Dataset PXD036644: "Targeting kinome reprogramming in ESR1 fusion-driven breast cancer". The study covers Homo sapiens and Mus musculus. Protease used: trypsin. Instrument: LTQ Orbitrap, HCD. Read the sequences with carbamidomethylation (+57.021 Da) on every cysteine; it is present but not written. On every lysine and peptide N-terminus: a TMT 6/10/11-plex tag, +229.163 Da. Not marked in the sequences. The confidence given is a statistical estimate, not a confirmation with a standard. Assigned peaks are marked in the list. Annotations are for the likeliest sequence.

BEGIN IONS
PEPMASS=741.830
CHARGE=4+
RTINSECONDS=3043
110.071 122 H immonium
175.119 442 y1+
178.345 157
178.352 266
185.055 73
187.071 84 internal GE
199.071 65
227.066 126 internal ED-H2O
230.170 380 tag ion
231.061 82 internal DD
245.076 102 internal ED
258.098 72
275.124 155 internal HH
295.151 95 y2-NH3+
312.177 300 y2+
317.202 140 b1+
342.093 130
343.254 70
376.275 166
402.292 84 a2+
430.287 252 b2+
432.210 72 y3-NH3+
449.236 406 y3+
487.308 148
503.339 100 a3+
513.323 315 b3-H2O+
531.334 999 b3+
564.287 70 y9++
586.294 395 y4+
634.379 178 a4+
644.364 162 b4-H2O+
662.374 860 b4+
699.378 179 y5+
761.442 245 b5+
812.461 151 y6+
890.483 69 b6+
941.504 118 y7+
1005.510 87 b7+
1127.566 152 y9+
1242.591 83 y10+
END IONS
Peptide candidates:
#1 SLTMVEDNEDDDEDGEELLHHHR - 0.99
PTMs: only the fixed ones
Chemical formula: C118[13C]4H187N34[15N]O49S
Backbone bonds with an ion: 16 of 22
Precursor neutral mass: 2963.291 Da
Residues whose order the peaks leave open: N8-E13, G15-E16